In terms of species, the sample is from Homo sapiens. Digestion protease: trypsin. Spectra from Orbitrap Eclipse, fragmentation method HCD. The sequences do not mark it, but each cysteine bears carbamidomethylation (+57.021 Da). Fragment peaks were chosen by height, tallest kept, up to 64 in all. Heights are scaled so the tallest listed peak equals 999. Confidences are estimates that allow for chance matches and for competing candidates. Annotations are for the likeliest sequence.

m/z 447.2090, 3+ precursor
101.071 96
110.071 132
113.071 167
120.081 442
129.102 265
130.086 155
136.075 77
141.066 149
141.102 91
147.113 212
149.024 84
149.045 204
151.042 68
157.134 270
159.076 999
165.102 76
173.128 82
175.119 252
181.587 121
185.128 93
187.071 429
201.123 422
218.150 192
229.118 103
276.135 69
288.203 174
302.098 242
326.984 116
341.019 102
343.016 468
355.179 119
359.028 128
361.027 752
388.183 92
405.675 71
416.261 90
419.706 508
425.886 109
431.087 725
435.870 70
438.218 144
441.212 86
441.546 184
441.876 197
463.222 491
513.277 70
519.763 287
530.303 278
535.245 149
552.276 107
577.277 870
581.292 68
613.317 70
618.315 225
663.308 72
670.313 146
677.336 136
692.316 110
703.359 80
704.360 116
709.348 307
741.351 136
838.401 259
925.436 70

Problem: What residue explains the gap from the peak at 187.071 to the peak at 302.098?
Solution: The difference is 115.027, which corresponds to aspartate (D), residue mass 115.027.

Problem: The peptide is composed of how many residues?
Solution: It contains 13 residues.

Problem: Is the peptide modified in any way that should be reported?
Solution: No reportable modification.

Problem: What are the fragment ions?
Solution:
147.113  y(1) +K
218.150  y(2) +A
741.351  y(7)
838.401  y(8) +P
419.706  y(8)++
925.436  y(9) +S
463.222  y(9)++
519.763  y(10)++ +L
577.277  y(11)++ +D
187.071  b(2) +DA
302.098  b(3) +D
129.102  y(1)-H2O
130.086  y(1)-NH3
201.123  y(2)-NH3
159.076  a(2)
670.313  precursor++
229.118  internal DL
110.071  immonium H

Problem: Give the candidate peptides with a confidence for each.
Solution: DADLSPAGHEEAK (confidence 0.99)

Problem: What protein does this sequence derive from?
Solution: Probable phosphoglycerate mutase 4 (PGAM4, Q8N0Y7), residues 27 to 39; number of other genes with the same peptide: 1.

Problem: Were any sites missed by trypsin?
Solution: None present.

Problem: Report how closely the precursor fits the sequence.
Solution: The expected m/z is 447.2090, making the error 0.0 ppm.

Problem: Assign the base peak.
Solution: The signal at m/z 159.076 is annotated a(2): the first 2 residues (DA), charge 1+, minus CO.